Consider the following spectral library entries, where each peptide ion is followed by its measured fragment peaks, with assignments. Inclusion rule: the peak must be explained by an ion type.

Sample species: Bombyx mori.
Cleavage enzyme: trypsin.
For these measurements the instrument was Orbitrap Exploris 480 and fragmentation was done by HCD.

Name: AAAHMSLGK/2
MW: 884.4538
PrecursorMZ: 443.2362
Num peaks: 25
104.054 8 imm M
110.072 99 imm H
115.087 38 a2
129.103 100 y1-H2O
130.087 44 y1-NH3
143.082 36 b2
147.114 67 y1
186.124 14 a3
187.109 7 y2-NH3
204.135 38 y2
258.148 9 int SLG
280.140 7 int AAH
317.221 6 y3
323.186 10 a4
336.682 28 y6²⁺
351.180 11 b4
372.197 13 y7²⁺
404.258 17 y4
407.719 10 y8²⁺
482.224 6 b5
535.295 28 y5
551.247 7 b6-H2O
569.256 11 b6
672.351 20 y6
743.394 14 y7
Probability correct: 0.99

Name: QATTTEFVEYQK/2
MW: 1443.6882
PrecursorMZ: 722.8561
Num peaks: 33
172.109 100 a2
175.109 18 int TT-CO
182.094 56 b2-H2O
183.078 31 b2-NH3
185.093 61 int TT-H2O
200.104 69 b2
203.105 24 int TT
229.121 15 int VE
247.147 11 int FV
257.162 35 y2-H2O
258.146 55 y2-NH3
275.174 44 y2
283.143 29 b3-H2O
284.127 35 b3-NH3
292.131 45 int YQ
301.154 19 b3
378.169 19 int TEF
438.237 90 y3
549.272 20 y4-H2O
567.281 80 y4
614.282 23 b6-H2O
666.357 52 y5
713.850 50 precursor-H2O²⁺
761.352 34 b7-H2O
813.420 83 y6
860.419 24 b8-H2O
924.455 12 y7-H2O
942.464 65 y7
989.467 49 b9-H2O
1043.511 62 y8
1144.560 42 y9
1245.609 56 y10
1316.642 13 y11
Probability correct: 0.99

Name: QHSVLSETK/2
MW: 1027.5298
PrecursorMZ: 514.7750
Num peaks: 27
110.072 50 imm H
129.103 82 y1-H2O
130.087 39 y1-NH3
147.114 67 y1
230.152 20 y2-H2O
248.116 43 b2-H2O
248.162 96 y2
249.099 100 b2-NH3
266.126 18 b2
335.152 16 b3-H2O
336.132 46 b3-NH3
359.196 14 y3-H2O
377.207 10 y3
434.217 13 b4-H2O
435.202 31 b4-NH3
450.745 12 y8²⁺
464.240 48 y4
505.771 40 precursor-H2O²⁺
506.266 37 precursor-NH3²⁺
547.300 19 b5-H2O
548.290 25 b5-NH3
577.322 45 y5
635.321 37 b6-NH3
676.393 21 y6
745.407 17 y7-H2O
763.423 100 y7
864.433 15 b8-H2O
Probability correct: 0.99

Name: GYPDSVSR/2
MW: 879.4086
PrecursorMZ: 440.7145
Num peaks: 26
112.088 2 imm R-NH3
129.115 1 imm R
136.077 87 imm Y
158.094 3 y1-NH3
159.114 1 int SV-CO
169.098 1 int SV-H2O
175.120 15 y1
185.093 18 int PD-CO
187.109 1 int SV
193.098 100 a2
213.088 18 int PD
221.094 7 b2
245.126 7 y2-NH3
262.152 6 y2
282.109 2 int PDS-H2O
300.121 7 int PDS
321.666 8 y6-H2O²⁺
330.671 48 y6²⁺
361.221 6 y3
399.191 2 int PDSV
448.255 71 y4
545.267 6 y5-H2O
563.282 80 y5
642.325 4 y6-H2O
643.312 4 y6-NH3
660.336 79 y6
Probability correct: 0.99

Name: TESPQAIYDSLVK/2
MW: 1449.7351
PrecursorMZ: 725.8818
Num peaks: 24
203.104 80 a2
231.100 98 b2
246.183 24 y2
295.142 13 int SPQ-H2O
297.158 46 int PQA
300.121 10 b3-H2O
313.152 16 int SPQ
316.152 10 int DSL
318.132 25 b3
359.267 12 y3
384.191 26 int SPQA
410.242 17 int PQAI
446.300 60 y4
509.786 12 y9-H2O²⁺
558.804 17 y10-NH3²⁺
561.329 64 y5
567.318 49 y10²⁺
688.337 8 int PQAIYD
837.478 54 y7
908.516 100 y8
1019.549 22 y9-NH3
1036.579 26 y9
1133.630 42 y10
1220.659 26 y11
Probability correct: 0.99